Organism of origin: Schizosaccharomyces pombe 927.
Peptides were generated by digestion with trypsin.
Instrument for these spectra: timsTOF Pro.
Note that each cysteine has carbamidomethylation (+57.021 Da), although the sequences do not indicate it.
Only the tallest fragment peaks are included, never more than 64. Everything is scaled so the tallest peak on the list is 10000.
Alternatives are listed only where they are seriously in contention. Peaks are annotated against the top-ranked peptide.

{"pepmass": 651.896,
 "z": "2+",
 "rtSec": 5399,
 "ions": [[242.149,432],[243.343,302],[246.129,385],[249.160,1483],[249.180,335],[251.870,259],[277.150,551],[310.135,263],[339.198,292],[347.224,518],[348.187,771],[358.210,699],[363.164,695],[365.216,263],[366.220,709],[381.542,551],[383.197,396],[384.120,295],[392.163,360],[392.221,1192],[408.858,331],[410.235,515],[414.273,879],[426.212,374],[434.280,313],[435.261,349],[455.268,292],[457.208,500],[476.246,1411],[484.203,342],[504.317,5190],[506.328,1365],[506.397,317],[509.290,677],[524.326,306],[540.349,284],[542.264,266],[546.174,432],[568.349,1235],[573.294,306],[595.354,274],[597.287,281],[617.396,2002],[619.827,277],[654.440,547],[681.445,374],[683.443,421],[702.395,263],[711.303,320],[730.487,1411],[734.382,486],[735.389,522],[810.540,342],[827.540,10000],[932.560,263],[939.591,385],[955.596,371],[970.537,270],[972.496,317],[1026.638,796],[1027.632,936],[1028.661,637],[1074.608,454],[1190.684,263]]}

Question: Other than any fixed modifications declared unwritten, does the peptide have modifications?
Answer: No, none.

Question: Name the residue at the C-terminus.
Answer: Lysine [K].

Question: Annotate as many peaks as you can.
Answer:
504.317 y4
617.396 y5
730.487 y6
827.540 y7
414.273 y7²⁺
955.596 y8
1026.638 y9
595.354 y10²⁺
277.150 b2
348.187 b3
476.246 b4
573.294 b5
249.160 a2
358.210 int. LPF
363.164 int. YAQ
568.349 int. PLLPF

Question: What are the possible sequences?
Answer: IYAQPLLPFIK (0.99)

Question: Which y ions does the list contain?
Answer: y4, y5, y6, y7, y8, y9 and y10.